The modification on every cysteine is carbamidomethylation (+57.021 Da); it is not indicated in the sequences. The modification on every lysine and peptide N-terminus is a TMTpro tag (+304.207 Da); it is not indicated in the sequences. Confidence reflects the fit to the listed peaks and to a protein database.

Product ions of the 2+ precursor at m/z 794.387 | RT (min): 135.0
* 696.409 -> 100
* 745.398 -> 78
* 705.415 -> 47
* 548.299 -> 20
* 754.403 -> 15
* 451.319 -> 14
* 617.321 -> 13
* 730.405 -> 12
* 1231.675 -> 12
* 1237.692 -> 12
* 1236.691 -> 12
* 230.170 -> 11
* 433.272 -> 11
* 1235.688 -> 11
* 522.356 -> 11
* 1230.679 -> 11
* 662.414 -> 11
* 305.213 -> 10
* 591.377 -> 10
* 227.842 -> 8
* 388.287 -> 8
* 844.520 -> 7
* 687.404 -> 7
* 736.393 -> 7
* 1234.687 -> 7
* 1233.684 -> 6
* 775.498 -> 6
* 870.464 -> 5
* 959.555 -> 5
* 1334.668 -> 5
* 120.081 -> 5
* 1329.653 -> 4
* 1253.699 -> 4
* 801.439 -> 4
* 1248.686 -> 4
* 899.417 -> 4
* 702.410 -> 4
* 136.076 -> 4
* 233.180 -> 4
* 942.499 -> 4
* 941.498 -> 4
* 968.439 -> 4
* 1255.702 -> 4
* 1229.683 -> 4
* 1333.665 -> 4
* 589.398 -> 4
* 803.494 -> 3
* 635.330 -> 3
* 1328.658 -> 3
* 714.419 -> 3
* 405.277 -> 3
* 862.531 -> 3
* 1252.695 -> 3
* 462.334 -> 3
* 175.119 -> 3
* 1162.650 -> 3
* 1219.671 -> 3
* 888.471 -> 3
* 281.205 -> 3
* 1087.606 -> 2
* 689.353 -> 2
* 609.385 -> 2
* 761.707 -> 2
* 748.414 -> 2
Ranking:
1. QDS(+79.97)LAS(+79.97)AK (confident)
Mods: phosphorylation on S3 and phosphorylation on S6
Molecular formula: C49[13C]14H110N12[15N]4O26P2
Intensity explained: 36%
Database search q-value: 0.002
Source protein: Sorting nexin-33 (SNX33, Q8WV41)
Position in protein: 167-174
Residues the ladder does not order: S3-A5
What each peak is: y1 at 451.319, y2 at 522.356, y3 at 689.353, b1 at 433.272, b2 at 548.299, b5 at 899.417, y3-H3PO4 at 591.377, y4-H3PO4 at 662.414, y5-H3PO4 at 775.498, y6-H3PO4 at 942.499, b3-H3PO4 at 617.321, b4-H3PO4 at 730.405, b5-H3PO4 at 801.439, b6-H3PO4 at 968.439, a1 at 405.277, prec-H3PO4++ at 745.398, intact tag at 305.213

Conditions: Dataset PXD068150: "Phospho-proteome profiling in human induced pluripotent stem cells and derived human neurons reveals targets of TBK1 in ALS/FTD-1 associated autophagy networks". The sample was obtained from Homo sapiens. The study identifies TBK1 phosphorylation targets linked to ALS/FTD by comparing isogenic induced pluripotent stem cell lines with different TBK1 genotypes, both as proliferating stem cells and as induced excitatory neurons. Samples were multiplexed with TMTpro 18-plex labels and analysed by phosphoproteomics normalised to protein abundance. Recorded for this sample: method: TMTpro 18-plex, Orbitrap HCD MS2. Proteins were digested with trypsin. Fragmentation = HCD.